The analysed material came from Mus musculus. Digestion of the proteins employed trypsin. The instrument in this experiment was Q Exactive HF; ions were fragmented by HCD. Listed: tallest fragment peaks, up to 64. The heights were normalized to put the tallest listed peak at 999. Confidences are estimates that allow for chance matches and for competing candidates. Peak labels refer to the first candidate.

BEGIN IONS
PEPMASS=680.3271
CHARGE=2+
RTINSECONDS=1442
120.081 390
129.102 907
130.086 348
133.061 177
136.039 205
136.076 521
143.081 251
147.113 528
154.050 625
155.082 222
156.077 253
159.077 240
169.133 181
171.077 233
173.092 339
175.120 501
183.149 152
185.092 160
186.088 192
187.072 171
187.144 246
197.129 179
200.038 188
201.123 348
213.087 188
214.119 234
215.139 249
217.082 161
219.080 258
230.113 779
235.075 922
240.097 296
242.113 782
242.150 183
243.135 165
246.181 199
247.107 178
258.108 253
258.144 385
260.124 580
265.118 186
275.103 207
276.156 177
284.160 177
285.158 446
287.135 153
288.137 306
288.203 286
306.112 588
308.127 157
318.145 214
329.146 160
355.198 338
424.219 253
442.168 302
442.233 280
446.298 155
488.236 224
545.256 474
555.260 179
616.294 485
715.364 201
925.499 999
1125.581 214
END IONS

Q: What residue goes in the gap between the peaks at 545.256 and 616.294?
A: Between the peaks lies a gap of 71.038, matching alanine (A), for which the residue mass is 71.037.

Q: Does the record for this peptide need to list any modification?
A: Yes. Reportable: oxidation on M2.

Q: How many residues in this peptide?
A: Its length is 13 residues.

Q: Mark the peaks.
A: 147.113 y1 | 276.156 y2 | 488.236 y4 | 545.256 y5 | 616.294 y6 | 715.364 y7 | 925.499 y9 | 1125.581 y11 | 235.075 b2 | 306.112 b3 | 129.102 y1-H2O | 130.086 y1-NH3 | 258.144 y2-H2O | 171.077 b2-CH4SO | 242.113 b3-CH4SO

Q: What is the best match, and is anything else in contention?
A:
* SM(ox)AEPLVAGPDEK [secure]